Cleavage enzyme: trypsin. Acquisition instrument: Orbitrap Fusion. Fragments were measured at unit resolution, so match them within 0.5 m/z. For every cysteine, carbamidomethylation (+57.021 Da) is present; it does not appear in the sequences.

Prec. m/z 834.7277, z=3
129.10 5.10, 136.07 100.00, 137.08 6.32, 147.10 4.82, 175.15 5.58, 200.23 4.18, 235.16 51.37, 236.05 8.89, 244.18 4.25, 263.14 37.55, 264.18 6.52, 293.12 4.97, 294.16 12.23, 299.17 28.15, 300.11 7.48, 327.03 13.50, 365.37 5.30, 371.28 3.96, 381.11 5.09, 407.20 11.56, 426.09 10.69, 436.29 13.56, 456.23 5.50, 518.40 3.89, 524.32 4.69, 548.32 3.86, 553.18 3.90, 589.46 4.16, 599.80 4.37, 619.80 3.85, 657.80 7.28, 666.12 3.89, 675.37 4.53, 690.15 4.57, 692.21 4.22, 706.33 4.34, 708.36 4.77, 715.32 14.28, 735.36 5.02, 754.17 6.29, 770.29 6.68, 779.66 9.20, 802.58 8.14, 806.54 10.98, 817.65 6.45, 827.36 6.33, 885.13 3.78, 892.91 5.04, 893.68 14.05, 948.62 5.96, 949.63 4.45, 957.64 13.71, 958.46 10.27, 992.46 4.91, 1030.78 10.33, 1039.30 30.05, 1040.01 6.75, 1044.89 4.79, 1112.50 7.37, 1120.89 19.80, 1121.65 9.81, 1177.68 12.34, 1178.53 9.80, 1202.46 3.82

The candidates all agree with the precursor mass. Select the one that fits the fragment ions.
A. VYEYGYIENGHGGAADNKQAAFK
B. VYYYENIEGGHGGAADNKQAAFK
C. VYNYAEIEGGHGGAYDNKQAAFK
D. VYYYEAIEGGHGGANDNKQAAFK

Candidate B: VYYYENIEGGHGGAADNKQAAFK. Matched b and y fragment ions: 14 for A, 19 for B, 11 for C and 16 for D.

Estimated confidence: near certain, 99%
Peak annotations: 147.10 y1 | 294.16 y2 | 365.37 y3 | 436.29 y4 | 806.54 y7 | 992.46 y9 | 1177.68 y12 | 657.80 y13 2+ | 715.32 y15 2+ | 779.66 y16 2+ | 892.91 y18 2+ | 957.64 y19 2+ | 1039.30 y20 2+ | 1120.89 y21 2+ | 263.14 b2 | 426.09 b3 | 129.10 y1-H2O | 675.37 y6-NH3 | 235.16 a2 | 136.07 Imm-Y